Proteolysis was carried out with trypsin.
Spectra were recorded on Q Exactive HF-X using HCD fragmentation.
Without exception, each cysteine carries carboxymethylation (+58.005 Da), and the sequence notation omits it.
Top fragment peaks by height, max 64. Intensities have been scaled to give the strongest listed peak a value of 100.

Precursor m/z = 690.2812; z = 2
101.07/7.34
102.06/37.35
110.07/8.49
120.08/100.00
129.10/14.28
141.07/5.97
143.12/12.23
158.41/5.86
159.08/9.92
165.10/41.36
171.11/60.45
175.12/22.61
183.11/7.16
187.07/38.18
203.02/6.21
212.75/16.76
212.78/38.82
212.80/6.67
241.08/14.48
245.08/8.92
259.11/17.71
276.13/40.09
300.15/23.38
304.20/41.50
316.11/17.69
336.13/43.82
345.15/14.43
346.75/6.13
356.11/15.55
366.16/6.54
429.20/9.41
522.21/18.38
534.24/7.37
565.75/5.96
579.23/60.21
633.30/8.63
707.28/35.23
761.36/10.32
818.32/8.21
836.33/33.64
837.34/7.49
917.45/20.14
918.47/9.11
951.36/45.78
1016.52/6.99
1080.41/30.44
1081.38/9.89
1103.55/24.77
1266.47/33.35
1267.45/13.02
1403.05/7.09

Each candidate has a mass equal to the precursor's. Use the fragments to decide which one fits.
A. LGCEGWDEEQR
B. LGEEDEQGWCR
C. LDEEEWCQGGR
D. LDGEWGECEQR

Selected: B, LGEEDEQGWCR. b and y ions matched to peaks: 3 for A, 12 for B, 2 for C and 2 for D.

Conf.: confident, 99%
Explained peaks:
- imm(Q), 101.07
- imm(E), 102.06
- a2, 143.12
- b2, 171.11
- y1, 175.12
- b3, 300.15
- int GEE, 316.11
- y2, 336.13
- b4, 429.20
- y3, 522.21
- y4, 579.23
- y5, 707.28
- y6-H2O, 818.32
- y6, 836.33
- y7, 951.36
- y8, 1080.41
- y10, 1266.47